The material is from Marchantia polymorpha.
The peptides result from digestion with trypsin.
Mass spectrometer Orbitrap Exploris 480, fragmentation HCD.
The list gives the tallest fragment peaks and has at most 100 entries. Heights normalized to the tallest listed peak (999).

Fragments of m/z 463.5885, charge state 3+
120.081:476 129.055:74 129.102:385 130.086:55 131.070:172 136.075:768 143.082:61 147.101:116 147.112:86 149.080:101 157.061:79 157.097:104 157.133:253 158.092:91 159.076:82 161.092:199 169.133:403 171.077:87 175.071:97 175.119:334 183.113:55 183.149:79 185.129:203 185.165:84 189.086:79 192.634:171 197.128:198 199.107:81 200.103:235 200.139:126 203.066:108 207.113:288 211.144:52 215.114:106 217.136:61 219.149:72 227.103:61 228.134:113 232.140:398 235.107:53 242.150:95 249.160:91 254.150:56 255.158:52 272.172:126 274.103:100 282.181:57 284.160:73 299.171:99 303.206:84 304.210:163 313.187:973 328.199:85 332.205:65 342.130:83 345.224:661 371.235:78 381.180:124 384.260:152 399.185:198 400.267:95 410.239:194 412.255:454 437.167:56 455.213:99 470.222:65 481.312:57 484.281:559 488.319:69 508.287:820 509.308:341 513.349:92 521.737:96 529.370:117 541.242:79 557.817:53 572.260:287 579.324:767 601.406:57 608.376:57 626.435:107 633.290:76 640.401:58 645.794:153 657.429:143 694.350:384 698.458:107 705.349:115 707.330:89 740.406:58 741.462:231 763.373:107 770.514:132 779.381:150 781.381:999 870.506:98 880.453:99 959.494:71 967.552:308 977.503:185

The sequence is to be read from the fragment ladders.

Precursor: m/z 463.5885; charge: 3+; neutral mass: 1387.744 Da.

y series, C-terminal residue first, counted from water plus a proton (19.018):
y1 175.119: +156.101 = R
y2 232.140: +57.021 = G
y3 345.224: +113.084 = L/I
y4 508.287: +163.063 = Y
y5 579.324: +71.037 = A
y6 694.350: +115.026 = D
y7 781.381: +87.031 = S
y8 880.453: +99.072 = V
y9 977.503: +97.050 = P
Gap from the last y ion to MH+: 411.25 = a stretch that the mass alone does not identify

Stepping through the b ions from the N-terminus, beginning from a proton (1.007):
b2 185.129: +184.122 = possibly A + L/I (order not shown)
b3 313.187: +128.058 = Q
b4 412.255: +99.068 = V
b5 509.308: +97.053 = P
b6 608.376: +99.068 = V

The steps fix {184.122}QVPVSDAYLGR, where a mass stands for residues that they leave open. L is written for L/I.

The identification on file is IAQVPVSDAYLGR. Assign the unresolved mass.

184.122: IA, 184.121 by calculation
Its calculated mass is 1387.746 Da, and the precursor gives 1387.744.

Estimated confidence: near certain, 99%
Peak assignments:
| m/z | ion |
|---|---|
| 175.119 | y1 +R |
| 232.140 | y2 +G |
| 345.224 | y3 +L |
| 508.287 | y4 +Y |
| 579.324 | y5 +A |
| 694.350 | y6 +D |
| 781.381 | y7 +S |
| 880.453 | y8 +V |
| 977.503 | y9 +P |
| 185.129 | b2 +IA |
| 313.187 | b3 +Q |
| 412.255 | b4 +V |
| 509.308 | b5 +P |
| 608.376 | b6 +V |
| 158.092 | y1-NH3 |
| 215.114 | y2-NH3 |
| 328.199 | y3-NH3 |
| 763.373 | y7-H2O |
| 959.494 | y9-H2O |
| 157.133 | a2 |
| 384.260 | a4 |
| 481.312 | a5 |
| 169.133 | internal-VP-CO |
| 175.071 | internal-SD-CO |
| 197.128 | internal-VP |
| 200.103 | internal-AQ |
| 200.139 | internal-QV-CO |
| 203.066 | internal-SD |
| 207.113 | internal-AY-CO |
| 228.134 | internal-QV |
| 235.107 | internal-AY |
| 274.103 | internal-SDA |
| 284.160 | internal-PVS |
| 299.171 | internal-AQV |
| 399.185 | internal-PVSD |
| 437.167 | internal-SDAY |
| 470.222 | internal-PVSDA |
| 633.290 | internal-PVSDAY |
| 136.075 | imm. Y |